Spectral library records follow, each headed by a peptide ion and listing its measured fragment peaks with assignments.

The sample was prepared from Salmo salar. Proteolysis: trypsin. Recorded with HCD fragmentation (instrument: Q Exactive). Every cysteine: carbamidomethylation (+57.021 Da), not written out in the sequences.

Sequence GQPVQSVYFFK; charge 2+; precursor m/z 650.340
101.071: 12 [Q immonium] | 104.053: 40 | 120.081: 15 [F immonium]
127.908: 6 | 129.066: 20 | 129.102: 18 [y1-18]
130.087: 12 [y1-17] | 136.076: 25 [Y immonium] | 141.065: 13
142.327: 6 | 143.118: 38 | 147.113: 22 [y1]
152.034: 28 | 158.092: 7 [a2] | 169.061: 54 [b2-17]
169.133: 100 | 171.113: 49 | 173.128: 33
186.087: 63 [b2] | 197.129: 38 | 201.124: 24
203.084: 6 | 228.132: 6 | 229.118: 8
233.097: 6 | 235.094: 15 | 257.131: 16
261.089: 13 | 263.088: 9 | 283.143: 7 [b3]
293.115: 5 | 294.181: 18 [y2] | 302.153: 20
311.139: 6 | 325.188: 23 [QPV internal] | 356.231: 6
357.211: 11 | 374.239: 8 | 390.805: 5
392.130: 7 | 412.220: 7 [PVQS internal] | 433.203: 5
441.251: 11 [y3] | 445.276: 15 | 451.227: 6 [y7-17^2+]
463.163: 5 | 479.233: 6 | 493.274: 11
511.286: 6 [PVQSV internal] | 557.802: 11 [y9^2+] | 576.314: 14
604.312: 14 [y4] | 739.384: 23 | 790.417: 24 [y6]
791.405: 8 | 850.411: 6 | 868.423: 28
901.439: 15 [y7-17] | 918.463: 34 [y7] | 999.454: 17
1017.530: 15 [y8] | 1067.300: 5 | 1114.581: 20 [y9]
1130.496: 7
Confidence in the match: near certain, 99%

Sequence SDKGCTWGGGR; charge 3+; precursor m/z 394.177
101.071: 3 | 102.055: 4 | 110.071: 8
112.087: 4 [R-17 immonium] | 115.087: 4 | 116.070: 3
120.081: 6 | 129.066: 4 | 129.102: 32
130.065: 20 | 131.118: 6 | 132.081: 14
133.042: 3 [C(cam) immonium] | 136.075: 3 | 157.060: 6
158.092: 15 [y1-17] | 159.091: 93 [W immonium] | 169.075: 3
170.060: 11 | 173.128: 5 | 175.071: 4 [a2]
175.119: 18 [y1] | 187.087: 9 | 203.066: 4 [b2]
209.078: 3 | 215.114: 7 [y2-17] | 226.119: 3
228.099: 4 | 232.140: 6 [y2] | 242.150: 4
258.122: 7 [y5-17^2+] | 260.139: 3 [TW-28 internal] | 260.612: 3
266.128: 3 | 270.622: 3 | 272.134: 3 [y3-17]
288.135: 4 [TW internal] | 288.202: 3 | 289.161: 11 [y3]
317.218: 4 | 319.672: 4 | 327.685: 4
329.156: 8 [y4-17] | 346.141: 4 | 346.183: 100 [y4]
349.661: 3 | 379.207: 4 | 388.181: 3 [b4]
414.200: 5 | 427.719: 3 | 446.736: 3
527.300: 4 | 532.262: 12 [y5] | 540.239: 5
544.319: 12 | 548.215: 3 [b5] | 631.246: 3 [b6-18]
638.329: 3 | 649.265: 7 [b6] | 655.334: 3
672.381: 3 | 673.380: 4 | 925.774: 3
1140.405: 3
Confidence in the match: near certain, 99%

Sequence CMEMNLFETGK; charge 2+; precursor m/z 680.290
102.055: 57 [E immonium] | 104.053: 34 [M immonium] | 110.072: 4
115.087: 3 | 120.081: 15 [F immonium] | 129.102: 22 [y1-18]
130.086: 10 [y1-17] | 133.086: 6 | 136.076: 3
147.113: 21 [y1] | 167.081: 7 | 171.022: 3
185.092: 3 | 186.124: 10 [y2-18] | 199.053: 78
200.139: 8 [NL-28 internal] | 201.069: 3 | 204.134: 50 [y2]
215.085: 4 | 228.134: 7 [NL internal] | 233.096: 4 [ME-28 internal]
243.080: 10 [ME-18 internal] | 246.091: 24 [MN internal] | 247.057: 80
261.090: 7 [ME internal] | 261.158: 6 [LF internal] | 275.051: 51
277.119: 9 [FE internal] | 287.171: 7 [y3-18] | 305.182: 89 [y3]
314.154: 4 | 356.090: 4 | 357.123: 16 [EMN-18 internal]
359.175: 7 [MNL internal] | 375.133: 6 [EMN internal] | 375.202: 5 [NLF internal]
376.100: 10 | 378.166: 4 [FET internal] | 386.083: 4
398.202: 5 | 404.094: 100 | 416.214: 28 [y4-18]
434.224: 43 [y4] | 441.126: 12 | 459.137: 10
461.220: 7 | 535.133: 13 | 545.270: 4
563.281: 6 [y5-18] | 572.255: 4 | 581.292: 76 [y5]
604.157: 7 | 649.176: 8 [b5-17] | 676.360: 3 [y6-18]
694.376: 43 [y6] | 762.261: 33 [b6-17] | 791.396: 13 [y7-17]
808.419: 65 [y7] | 819.383: 3 | 922.438: 7 [y8-17]
939.458: 24 [y8] | 950.425: 4 | 1051.474: 4 [y9-17]
1068.503: 5 [y9]
Confidence in the match: near certain, 99%

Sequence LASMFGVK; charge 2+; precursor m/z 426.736
102.055: 3 | 104.053: 4 [M immonium] | 115.021: 3
119.049: 9 | 120.081: 14 [F immonium] | 122.082: 4
129.102: 31 [y1-18] | 130.086: 20 [y1-17] | 136.065: 3
136.076: 72 | 139.112: 4 | 143.081: 5
143.118: 3 | 145.097: 4 | 147.044: 6
147.113: 30 [y1] | 155.081: 4 | 157.133: 100 [a2]
175.119: 3 | 181.098: 4 | 183.076: 3
185.115: 7 | 185.129: 39 [b2] | 186.122: 3
191.085: 7 [SM-28 internal] | 203.128: 40 | 204.134: 17
205.097: 4 [FG internal] | 219.080: 6 [SM internal] | 234.123: 3
241.105: 5 | 246.180: 9 [y2] | 272.106: 5
272.163: 3 [b3] | 275.171: 8 | 303.202: 25 [y3]
336.138: 4 [MFG internal] | 362.174: 4 | 366.147: 3 [SMF internal]
367.268: 5 | 376.219: 6 | 404.209: 3
405.157: 6 | 408.166: 3 | 408.240: 3
409.292: 25 | 417.210: 7 | 417.711: 7
423.169: 14 [SMFG internal] | 433.667: 3 | 450.272: 22 [y4]
460.176: 4 | 469.180: 3 | 510.698: 5
524.697: 6 | 533.703: 6 | 561.301: 3
575.268: 4 | 581.314: 10 [y5] | 668.343: 59 [y6]
672.333: 6 | 678.321: 4 | 721.369: 9 [y7-18]
739.380: 41 [y7]
Confidence in the match: near certain, 99%

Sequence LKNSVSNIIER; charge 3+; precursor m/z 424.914
101.071: 11 | 104.054: 3 | 116.071: 3
120.081: 3 | 128.107: 6 | 129.102: 25
130.087: 4 | 136.075: 7 | 141.102: 2
147.113: 6 | 155.081: 2 | 159.092: 8
173.113: 4 | 173.128: 100 | 175.119: 23 [y1]
183.076: 4 | 183.113: 5 | 186.123: 6
201.123: 33 | 202.082: 8 | 204.134: 16
209.128: 2 [y3^2+] | 229.119: 3 | 235.161: 3
240.153: 4 | 242.186: 2 [b2] | 244.166: 19
248.665: 3 | 249.158: 4 | 257.671: 10
262.150: 5 | 270.144: 2 | 286.151: 3 [y2-18]
287.136: 4 [y2-17] | 301.151: 4 [NSV internal] | 304.161: 21 [y2]
311.135: 5 | 316.681: 3 | 335.171: 2
352.662: 2 | 383.227: 3 | 390.214: 3
391.234: 2 | 409.221: 9 | 416.225: 3
417.245: 32 [y3] | 443.262: 3 [b4] | 447.236: 10
491.009: 2 | 492.279: 4 | 522.304: 7
530.330: 10 [y4] | 548.280: 11 | 603.309: 3
621.321: 3 | 622.336: 2 | 629.345: 3
644.371: 5 [y5] | 647.351: 29 | 714.378: 5 [y6-17]
731.403: 4 [y6] | 736.347: 12 | 743.408: 4 [b7]
757.665: 3
Confidence in the match: near certain, 99%